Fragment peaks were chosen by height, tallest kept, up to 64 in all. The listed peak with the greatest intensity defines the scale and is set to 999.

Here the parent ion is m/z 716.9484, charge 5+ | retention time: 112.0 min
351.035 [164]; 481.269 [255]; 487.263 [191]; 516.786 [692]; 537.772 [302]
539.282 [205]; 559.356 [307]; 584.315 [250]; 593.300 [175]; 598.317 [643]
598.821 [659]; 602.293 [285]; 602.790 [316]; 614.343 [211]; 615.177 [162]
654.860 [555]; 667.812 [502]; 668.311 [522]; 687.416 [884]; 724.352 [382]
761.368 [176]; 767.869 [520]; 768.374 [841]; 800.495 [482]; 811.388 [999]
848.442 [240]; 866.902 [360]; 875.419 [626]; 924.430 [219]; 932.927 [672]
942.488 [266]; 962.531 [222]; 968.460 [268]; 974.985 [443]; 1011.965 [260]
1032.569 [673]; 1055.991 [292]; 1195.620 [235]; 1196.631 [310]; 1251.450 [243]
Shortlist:
- AFIHHELLAYLYSSADQSSLMEESAEQAQRR (secure, 99%)
PTMs: none
Monoisotopic mass: 3579.7052 Da
Share of listed intensity explained: 71%
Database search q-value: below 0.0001
Source protein: Dynamin-2 (Dnm2, P39054)
Protein positions: 689-719
Taxon: Mus musculus
Measured neutral mass: 3579.706 Da
Residues whose order the peaks leave open: A1-L7, Y12-S13, E23-R31
Peak annotations:
y9 2+: 537.772
y10 2+: 602.293
y11 2+: 667.812
y12 2+: 724.352
y13 2+: 767.869
y14 2+: 811.388
y15 2+: 875.419
y16 2+: 932.927
y17 2+: 968.460
y18 2+: 1011.965
b7: 848.442
b8 2+: 481.269
b9: 1032.569
b9 2+: 516.786
b10: 1195.620
b10 2+: 598.317
b11 2+: 654.860
y15-NH3 2+: 866.902
y16-NH3 2+: 924.430
b10 2+ M+1: 598.821
y10 2+ M+1: 602.790
y11 2+ M+1: 668.311
y13 2+ M+1: 768.374
b10 M+1: 1196.631

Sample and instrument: Sample species: Mus musculus. Cleaved with trypsin. Precursors were fragmented using HCD; instrument: Orbitrap Exploris 480.